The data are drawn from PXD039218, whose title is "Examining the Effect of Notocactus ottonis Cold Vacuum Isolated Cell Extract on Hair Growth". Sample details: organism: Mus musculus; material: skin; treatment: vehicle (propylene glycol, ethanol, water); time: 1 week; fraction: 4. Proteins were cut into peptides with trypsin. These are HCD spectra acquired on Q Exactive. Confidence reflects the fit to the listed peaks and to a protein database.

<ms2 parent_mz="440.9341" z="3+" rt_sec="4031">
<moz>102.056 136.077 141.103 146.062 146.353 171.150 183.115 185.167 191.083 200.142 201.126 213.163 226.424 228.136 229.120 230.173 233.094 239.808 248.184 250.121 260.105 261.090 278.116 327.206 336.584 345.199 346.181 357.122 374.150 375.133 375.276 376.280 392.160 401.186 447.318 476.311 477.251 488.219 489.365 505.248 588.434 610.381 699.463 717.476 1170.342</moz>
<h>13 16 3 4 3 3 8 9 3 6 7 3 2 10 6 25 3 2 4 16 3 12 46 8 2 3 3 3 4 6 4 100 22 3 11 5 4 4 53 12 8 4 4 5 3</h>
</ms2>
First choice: NYNLVEVLK[TMT6plex] (99%)
Chemical formula: C58[13C]4H102N13[15N]O17; Intensity explained: 84%; Residues whose order the peaks leave open: N1-Y2
Peaks accounted for: 376.280: y1, 489.365: y2, 278.116: b2, 230.173: tag ion, 392.160: b3, 250.121: a2, 136.077: immonium Y, 102.056: immonium E, 505.248: b4, 261.090: b2-NH3, 228.136: NL internal, 185.167: LV-CO internal, 588.434: y3, 327.206: NLV internal, 201.126: VE-CO internal, 200.142: NL-CO internal, 229.120: VE internal, 375.133: b3-NH3, 717.476: y4, 488.219: b4-NH3, 374.150: b3-H2O, 699.463: y4-H2O, 477.251: a4, 213.163: LV internal, 260.105: b2-H2O